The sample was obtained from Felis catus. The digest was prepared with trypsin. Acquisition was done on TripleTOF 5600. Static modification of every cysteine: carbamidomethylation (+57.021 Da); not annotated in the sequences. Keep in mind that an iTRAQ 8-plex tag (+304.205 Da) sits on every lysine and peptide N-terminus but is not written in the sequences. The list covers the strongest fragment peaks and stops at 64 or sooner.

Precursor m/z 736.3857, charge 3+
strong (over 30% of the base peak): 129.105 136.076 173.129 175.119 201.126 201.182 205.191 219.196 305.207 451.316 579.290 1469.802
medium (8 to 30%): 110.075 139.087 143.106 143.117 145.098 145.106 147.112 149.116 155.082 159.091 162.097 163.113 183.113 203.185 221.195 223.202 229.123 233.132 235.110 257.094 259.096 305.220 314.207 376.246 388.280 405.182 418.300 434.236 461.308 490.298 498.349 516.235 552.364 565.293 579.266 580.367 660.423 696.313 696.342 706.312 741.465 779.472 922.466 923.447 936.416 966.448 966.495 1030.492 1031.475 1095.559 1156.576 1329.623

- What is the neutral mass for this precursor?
  2206.135 Da = 3 × (m/z − 1.00728).

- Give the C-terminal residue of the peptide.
  K = lysine.

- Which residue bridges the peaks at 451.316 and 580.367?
  Here the gap is 129.051, a match for glutamate (E) with its residue mass of 129.043.

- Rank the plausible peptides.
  {"MEMINVSGYVAQEK": 0.90}

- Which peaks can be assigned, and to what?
  y1 (451.316), immonium Y (136.076), b2 (565.293), b5 (923.447), b3 (696.342), b9 (1329.623), y2 (580.367), y4 (779.472)

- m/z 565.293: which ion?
  m/z: 565.293 | Ion: b2 | Description: the first 2 residues (ME), charge 1+